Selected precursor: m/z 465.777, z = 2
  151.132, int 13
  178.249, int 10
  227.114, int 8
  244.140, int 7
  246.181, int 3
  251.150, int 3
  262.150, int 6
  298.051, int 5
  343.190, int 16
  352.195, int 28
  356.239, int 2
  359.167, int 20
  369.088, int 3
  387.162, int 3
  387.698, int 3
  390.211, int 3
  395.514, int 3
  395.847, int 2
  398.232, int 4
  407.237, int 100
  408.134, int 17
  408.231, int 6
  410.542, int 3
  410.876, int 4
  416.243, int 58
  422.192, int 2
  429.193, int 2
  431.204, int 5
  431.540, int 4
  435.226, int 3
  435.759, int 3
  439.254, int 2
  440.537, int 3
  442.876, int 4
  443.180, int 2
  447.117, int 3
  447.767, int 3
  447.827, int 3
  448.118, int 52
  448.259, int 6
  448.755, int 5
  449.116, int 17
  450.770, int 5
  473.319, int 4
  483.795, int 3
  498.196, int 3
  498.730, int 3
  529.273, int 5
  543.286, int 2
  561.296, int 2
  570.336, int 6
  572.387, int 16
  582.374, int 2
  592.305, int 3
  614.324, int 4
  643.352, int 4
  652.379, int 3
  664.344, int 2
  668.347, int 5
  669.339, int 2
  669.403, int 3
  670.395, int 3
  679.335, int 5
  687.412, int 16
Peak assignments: 246.181 is y2 +KV | 473.319 is y4 +AR | 572.387 is y5 +V | 687.412 is y6 +D | 244.140 is b2 +SR | 359.167 is b3 +D | 529.273 is b5 +VA | 343.190 is b6^2 +R | 407.237 is b7^2 +K | 669.403 is y6-H2O | 227.114 is b2-NH3 | 668.347 is b6-NH3 | 398.232 is b7-H2O^2 | 356.239 is internal ARK
Ranked matches:
1) SRDVARKV, 0.99
Modified residues: none | Molecular formula: C38H71N15O12 | Cleavages seen: 6 of 7 | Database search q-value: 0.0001 | Protein match: Oxysterol-binding protein 1 (OSBP, P22059) | Protein positions: 620-627 | Species: Homo sapiens | Residues the ladder does not order: S1-R2

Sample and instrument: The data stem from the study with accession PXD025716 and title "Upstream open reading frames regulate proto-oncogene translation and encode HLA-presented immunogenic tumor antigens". The sample material stems from Homo sapiens. Experimental condition: material: CD34-enriched hematopoietic progenitor cells from mobilized blood; clinical group: benign (no hematological malignancy); extract: HLA class I peptides (W6/32 immunoaffinity); method: nano-LC-MS/MS, Orbitrap Fusion Lumos, CID, positive. The workflow contained no protease digestion step. Fragmentation method: CID.